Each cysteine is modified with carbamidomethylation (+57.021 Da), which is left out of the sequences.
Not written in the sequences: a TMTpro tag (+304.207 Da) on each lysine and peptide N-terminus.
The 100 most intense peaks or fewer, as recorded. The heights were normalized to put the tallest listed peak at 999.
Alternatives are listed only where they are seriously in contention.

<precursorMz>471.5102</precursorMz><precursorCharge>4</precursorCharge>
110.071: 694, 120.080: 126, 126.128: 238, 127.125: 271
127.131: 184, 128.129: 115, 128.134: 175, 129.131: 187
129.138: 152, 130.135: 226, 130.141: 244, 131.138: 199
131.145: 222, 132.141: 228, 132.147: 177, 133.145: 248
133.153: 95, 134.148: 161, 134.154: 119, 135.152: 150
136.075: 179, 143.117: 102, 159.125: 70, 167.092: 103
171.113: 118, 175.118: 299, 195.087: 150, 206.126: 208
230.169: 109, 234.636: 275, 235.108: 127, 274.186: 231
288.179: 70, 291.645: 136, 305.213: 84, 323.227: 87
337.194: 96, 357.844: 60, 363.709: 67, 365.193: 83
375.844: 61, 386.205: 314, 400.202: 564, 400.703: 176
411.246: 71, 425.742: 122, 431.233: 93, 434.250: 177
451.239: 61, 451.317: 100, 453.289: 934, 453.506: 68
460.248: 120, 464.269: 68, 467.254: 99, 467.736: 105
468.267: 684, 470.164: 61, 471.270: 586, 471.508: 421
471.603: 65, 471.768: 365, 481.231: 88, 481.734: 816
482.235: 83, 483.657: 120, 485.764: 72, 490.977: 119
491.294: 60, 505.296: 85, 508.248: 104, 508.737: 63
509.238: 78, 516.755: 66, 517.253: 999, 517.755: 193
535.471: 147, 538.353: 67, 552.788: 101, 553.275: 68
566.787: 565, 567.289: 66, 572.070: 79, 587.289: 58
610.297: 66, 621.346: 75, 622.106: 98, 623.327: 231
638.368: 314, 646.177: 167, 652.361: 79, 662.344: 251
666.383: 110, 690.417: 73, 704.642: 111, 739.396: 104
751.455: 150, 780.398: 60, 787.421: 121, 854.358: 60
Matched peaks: 175.118 = y1; 274.186 = y2; 411.246 = y3; 206.126 = y3^2; 468.267 = y4; 234.636 = y4^2; 638.368 = y6; 751.455 = y7; 662.344 = b3; 400.202 = b4^2; 481.734 = b5^2; 517.253 = b6^2; 566.787 = b7^2; 623.327 = b8^2; 451.239 = y4-NH3; 621.346 = y6-NH3; 508.248 = b6-H2O^2; 508.737 = b6-NH3^2; 467.254 = precursor-NH3^4; 471.508 = precursor^4; 143.117 = internal AV-CO; 167.092 = internal GH-CO; 171.113 = internal AV; 195.087 = internal GH; 235.108 = internal YA; 365.193 = internal GLGH; 110.071 = immonium H; 136.075 = immonium Y; 305.213 = intact tag; 126.128 = reporter ion; 127.125 = reporter ion; 127.131 = reporter ion; 128.129 = reporter ion; 128.134 = reporter ion; 129.131 = reporter ion; 129.138 = reporter ion; 130.135 = reporter ion; 130.141 = reporter ion; 131.138 = reporter ion; 131.145 = reporter ion; 132.141 = reporter ion; 132.147 = reporter ion; 133.145 = reporter ion; 133.153 = reporter ion; 134.148 = reporter ion; 134.154 = reporter ion; 135.152 = reporter ion; 400.703 = b4^2+i; 482.235 = b5^2+i; 509.238 = b6-NH3^2+i; 517.755 = b6^2+i; 567.289 = b7^2+i
Hits: {"NQDHYAVLGLGHVR": "99%"}
PTMs: only the fixed ones
Share of listed intensity explained: 66%
Protein match: DnaJ homolog subfamily C member 2 (DNAJC2, Q99543)
Order taken from the database: N1-D3, G9-L10

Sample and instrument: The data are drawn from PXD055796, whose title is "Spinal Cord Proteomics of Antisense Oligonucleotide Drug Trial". This sample is of Homo sapiens origin. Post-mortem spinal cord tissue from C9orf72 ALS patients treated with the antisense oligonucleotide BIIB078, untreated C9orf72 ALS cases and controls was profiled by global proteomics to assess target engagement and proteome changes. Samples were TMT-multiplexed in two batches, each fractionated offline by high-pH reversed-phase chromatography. Sample details: run type: fraction series; material: spinal cord tissue; extract: high-pH reversed-phase peptide fraction; fraction: 86. Peptides were produced with trypsin as the protease. Fragmentation by HCD; spectra measured on Orbitrap Astral.